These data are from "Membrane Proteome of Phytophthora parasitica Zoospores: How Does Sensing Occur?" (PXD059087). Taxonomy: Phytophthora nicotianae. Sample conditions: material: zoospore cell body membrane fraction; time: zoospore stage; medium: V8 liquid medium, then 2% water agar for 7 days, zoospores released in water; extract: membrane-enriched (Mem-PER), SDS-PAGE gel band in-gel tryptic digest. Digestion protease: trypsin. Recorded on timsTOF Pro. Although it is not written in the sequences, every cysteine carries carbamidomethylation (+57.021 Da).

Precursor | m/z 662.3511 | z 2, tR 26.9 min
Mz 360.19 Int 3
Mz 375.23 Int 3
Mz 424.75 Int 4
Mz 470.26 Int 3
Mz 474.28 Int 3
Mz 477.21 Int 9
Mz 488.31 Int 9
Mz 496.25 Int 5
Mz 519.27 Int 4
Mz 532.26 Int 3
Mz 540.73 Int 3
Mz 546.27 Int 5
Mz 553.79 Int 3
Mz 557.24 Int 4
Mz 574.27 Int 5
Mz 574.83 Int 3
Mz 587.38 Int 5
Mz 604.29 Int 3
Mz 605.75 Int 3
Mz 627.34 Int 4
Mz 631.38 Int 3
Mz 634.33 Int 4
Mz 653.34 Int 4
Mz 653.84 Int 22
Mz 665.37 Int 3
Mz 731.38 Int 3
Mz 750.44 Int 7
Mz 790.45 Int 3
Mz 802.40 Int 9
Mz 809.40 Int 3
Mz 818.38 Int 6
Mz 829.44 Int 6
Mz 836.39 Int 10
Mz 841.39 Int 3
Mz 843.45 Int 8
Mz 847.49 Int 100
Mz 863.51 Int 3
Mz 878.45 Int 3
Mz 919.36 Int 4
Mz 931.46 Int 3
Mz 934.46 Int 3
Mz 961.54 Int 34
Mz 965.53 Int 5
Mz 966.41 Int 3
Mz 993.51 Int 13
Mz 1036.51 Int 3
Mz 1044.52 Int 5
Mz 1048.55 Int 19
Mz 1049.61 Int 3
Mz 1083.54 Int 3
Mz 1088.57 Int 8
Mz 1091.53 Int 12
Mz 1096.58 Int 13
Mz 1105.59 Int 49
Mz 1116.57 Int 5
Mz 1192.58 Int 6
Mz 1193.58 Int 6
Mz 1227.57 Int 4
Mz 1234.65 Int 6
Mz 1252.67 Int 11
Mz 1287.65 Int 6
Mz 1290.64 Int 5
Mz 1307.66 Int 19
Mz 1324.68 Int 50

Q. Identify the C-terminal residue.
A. K (lysine).

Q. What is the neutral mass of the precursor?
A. The m/z less the proton mass (1.00728), all multiplied by 2, is 1322.688 Da.

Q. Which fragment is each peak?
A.
ion	m/z
int PYV	360.19
b5	477.21
y4	488.31
a6	546.27
b6-NH3	557.24
b6	574.27
y5	587.38
prec-H2O 2+	653.34
prec-NH3 2+	653.84
y6	750.44
b8-H2O	818.38
b8	836.39
y7	847.49
b9-H2O	931.46
y8	961.54
b10	1048.55
y10-NH3	1088.57
y10	1105.59
y11-H2O	1234.65
y11	1252.67

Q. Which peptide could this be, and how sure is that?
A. AFGSNPYVIVEK
Match probability: 0.99

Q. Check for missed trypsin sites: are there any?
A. None.

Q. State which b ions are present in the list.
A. b5, b6, b8 and b10.